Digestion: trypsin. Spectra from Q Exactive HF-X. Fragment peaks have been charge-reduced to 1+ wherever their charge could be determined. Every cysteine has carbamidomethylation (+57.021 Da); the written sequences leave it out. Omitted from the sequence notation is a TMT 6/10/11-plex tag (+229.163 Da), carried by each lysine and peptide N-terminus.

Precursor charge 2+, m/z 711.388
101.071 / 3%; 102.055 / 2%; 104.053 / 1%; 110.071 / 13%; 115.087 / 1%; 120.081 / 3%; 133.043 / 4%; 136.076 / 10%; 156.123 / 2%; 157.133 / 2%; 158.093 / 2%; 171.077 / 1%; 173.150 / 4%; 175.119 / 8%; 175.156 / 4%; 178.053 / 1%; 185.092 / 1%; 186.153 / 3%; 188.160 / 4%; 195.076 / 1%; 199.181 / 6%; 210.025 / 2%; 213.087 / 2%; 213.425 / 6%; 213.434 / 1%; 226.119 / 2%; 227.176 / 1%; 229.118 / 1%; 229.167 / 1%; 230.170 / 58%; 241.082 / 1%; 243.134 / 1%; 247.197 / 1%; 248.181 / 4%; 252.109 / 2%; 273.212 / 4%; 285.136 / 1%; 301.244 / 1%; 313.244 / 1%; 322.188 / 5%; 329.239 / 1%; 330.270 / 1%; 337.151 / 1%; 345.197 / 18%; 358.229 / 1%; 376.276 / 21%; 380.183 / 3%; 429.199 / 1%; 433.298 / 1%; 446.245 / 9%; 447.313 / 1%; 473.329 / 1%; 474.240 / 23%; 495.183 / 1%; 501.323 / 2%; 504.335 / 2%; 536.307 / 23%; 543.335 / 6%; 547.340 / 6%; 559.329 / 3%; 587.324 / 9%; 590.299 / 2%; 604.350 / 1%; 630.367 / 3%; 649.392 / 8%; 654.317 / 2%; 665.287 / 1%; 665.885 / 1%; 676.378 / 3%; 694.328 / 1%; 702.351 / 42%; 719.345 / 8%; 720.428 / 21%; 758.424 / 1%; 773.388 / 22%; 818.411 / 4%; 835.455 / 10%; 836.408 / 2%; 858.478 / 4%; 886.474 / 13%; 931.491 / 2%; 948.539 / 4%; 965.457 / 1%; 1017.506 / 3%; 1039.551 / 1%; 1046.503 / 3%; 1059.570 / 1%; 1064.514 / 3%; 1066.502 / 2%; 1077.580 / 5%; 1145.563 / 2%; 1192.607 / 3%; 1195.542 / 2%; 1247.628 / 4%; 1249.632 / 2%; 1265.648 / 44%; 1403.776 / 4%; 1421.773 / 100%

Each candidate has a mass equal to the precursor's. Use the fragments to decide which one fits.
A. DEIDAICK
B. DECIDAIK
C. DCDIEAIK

A, peptide DEIDAICK.

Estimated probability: 99%
Peak assignments:
1421.773	precursor
230.170	tag ion
702.351	b4
536.307	y2
474.240	b2
773.388	b5
720.428	y4
376.276	y1
345.197	b1
886.474	b6
835.455	y5
446.245	a2
587.324	b3
649.392	y3
1077.580	y7
948.539	y6
858.478	a6
133.043	immonium C(cam)
1046.503	b7
559.329	a3
102.055	immonium E
1059.570	y7-H2O
429.199	int. EIDA